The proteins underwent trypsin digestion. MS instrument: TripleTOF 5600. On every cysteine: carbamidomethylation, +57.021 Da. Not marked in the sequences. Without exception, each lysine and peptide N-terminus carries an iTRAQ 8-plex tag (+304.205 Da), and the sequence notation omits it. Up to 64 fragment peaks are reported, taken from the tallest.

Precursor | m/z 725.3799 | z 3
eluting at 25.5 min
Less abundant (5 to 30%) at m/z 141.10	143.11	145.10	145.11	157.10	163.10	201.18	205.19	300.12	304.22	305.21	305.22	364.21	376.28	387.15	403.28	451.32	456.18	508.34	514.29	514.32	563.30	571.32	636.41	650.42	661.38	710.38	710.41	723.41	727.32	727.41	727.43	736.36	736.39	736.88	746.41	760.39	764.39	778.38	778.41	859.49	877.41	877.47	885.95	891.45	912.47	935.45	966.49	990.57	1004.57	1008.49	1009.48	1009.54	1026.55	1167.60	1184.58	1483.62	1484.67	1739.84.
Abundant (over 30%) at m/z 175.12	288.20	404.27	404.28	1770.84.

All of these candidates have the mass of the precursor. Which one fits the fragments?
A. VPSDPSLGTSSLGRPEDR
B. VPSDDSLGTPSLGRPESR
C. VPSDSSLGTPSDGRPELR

Answer: C

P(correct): 99%
Fragment annotation: y1 (175.12); y2 (288.20); y4 (514.29); y6 (727.43); y6^2 (364.21); y9 (1026.55); y11 (1184.58); y14^2 (736.39); y17 (1770.84); b1 (404.28); b6 (877.47); y11-NH3 (1167.60); y17-NH3^2 (877.41); b16-NH3^2 (935.45); a1 (376.28); int(PSD) (300.12); int(PSDS) (387.15)